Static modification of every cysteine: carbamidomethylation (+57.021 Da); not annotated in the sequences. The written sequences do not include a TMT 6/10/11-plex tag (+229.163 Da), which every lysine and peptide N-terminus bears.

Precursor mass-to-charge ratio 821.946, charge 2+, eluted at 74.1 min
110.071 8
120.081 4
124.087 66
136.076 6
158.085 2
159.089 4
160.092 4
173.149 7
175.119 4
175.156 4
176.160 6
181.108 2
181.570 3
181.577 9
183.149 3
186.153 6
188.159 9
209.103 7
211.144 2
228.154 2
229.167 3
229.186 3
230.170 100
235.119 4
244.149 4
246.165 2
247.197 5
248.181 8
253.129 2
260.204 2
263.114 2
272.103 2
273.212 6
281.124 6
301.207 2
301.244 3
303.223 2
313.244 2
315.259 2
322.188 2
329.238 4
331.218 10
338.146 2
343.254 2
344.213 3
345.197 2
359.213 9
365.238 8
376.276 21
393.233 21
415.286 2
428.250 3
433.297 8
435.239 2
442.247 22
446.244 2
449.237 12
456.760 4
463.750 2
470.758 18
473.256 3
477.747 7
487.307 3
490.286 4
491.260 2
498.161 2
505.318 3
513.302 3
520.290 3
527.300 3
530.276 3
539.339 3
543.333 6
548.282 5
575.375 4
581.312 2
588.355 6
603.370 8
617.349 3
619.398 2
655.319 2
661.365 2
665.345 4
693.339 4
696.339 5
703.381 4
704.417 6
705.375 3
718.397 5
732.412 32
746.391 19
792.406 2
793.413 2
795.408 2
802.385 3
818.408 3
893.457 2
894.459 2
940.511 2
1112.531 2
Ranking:
#1 ENGYVTMSVGK (confidence 0.90)
PTMs: only the fixed ones; Formula: C66[13C]8H121N15[15N]2O22S; Matched intensity: 27%; Source protein: Iduronate 2-sulfatase (Ids, Q08890); Location: 127-137; Neutral mass: 1641.877 Da
Fragment matches: 136.076 -> imm. Y, 230.170 -> intact tag, 331.218 -> a(1), 359.213 -> b(1), 376.276 -> y(1), 415.286 -> y(2)-H2O, 433.297 -> y(2), 473.256 -> b(2), 530.276 -> b(3), 619.398 -> y(4), 665.345 -> a(4), 693.339 -> b(4), 792.406 -> b(5), 893.457 -> b(6), 894.459 -> b(6) iso1

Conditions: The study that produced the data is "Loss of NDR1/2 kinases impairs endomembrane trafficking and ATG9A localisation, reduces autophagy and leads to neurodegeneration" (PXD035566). Organism: Mus musculus. The sample: strain: C57BL/6J background; material: hippocampus; time: postnatal day 20; extract: total proteome (phospho-enrichment flow-through), high-pH reversed-phase fraction; tmt mix: 5 control and 5 Ndr1/2 double knockout hippocampi; fraction: high-pH fraction 4. Proteolysis: trypsin. The fragmentation method was HCD, and the measurements were made on Orbitrap Eclipse.